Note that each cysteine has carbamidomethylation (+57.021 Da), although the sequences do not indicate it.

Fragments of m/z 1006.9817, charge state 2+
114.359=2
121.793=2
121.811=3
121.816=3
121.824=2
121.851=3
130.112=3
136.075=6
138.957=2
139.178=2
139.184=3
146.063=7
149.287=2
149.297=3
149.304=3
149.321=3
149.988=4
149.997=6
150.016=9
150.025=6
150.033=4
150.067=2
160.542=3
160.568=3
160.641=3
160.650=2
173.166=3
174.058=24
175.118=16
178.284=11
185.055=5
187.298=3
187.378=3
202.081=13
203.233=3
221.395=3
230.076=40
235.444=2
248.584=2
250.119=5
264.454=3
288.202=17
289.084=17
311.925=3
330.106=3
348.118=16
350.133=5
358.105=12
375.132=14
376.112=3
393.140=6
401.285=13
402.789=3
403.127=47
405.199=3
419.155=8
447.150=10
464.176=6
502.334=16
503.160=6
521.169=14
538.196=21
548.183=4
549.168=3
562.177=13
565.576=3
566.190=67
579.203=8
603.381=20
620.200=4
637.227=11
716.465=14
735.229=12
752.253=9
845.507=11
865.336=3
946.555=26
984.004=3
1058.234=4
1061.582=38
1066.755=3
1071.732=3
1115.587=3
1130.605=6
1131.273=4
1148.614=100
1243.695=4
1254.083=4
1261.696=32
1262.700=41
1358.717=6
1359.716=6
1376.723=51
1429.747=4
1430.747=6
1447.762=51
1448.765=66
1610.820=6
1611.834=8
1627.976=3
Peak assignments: 136.075 immonium Y; 146.063 a1; 174.058 b1; 175.118 y1; 202.081 internal-DN-CO; 230.076 internal-DN; 288.202 y2; 289.084 b2; 350.133 internal-YAD; 375.132 a3; 393.140 internal-DNY; 401.285 y3; 403.127 b3; 464.176 internal-DNYA; 502.334 y4; 538.196 a4; 548.183 b4-H2O; 549.168 b4-NH3; 566.190 b4; 603.381 y5; 620.200 b5-NH3; 637.227 b5; 716.465 y6; 735.229 b6-NH3; 752.253 b6; 845.507 y7; 865.336 b7; 946.555 y8; 1061.582 y9; 1130.605 y10-H2O; 1148.614 y10; 1243.695 y11-H2O; 1261.696 y11; 1262.700 y11 13C; 1358.717 y12-H2O; 1359.716 y12-H2O 13C; 1376.723 y12; 1429.747 y13-H2O; 1430.747 y13-H2O 13C; 1447.762 y13; 1448.765 y13 13C; 1610.820 y14; 1611.834 y14 13C
Match: [Acetyl]-MDNYADLSDTELTTLLR
Estimated probability: 0.99
PTMs: acetylation on the N-terminus
Theoretical neutral mass: 2011.9408 Da
Mass error: +4.0 ppm
Explained intensity: 77%
Bond coverage: 16 of 16
Precursor neutral mass: 2011.949 Da
Order taken from the database: none

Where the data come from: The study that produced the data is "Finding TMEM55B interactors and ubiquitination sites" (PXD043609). The origin of the sample is Homo sapiens. Experimental condition: strain: U2OS; material: cells; genotype: overexpression of TMEM55B-GFP; extract: GFP immunoprecipitation, gel bands. The peptides result from digestion with trypsin. MS/MS on Orbitrap Fusion Lumos, fragmentation by HCD.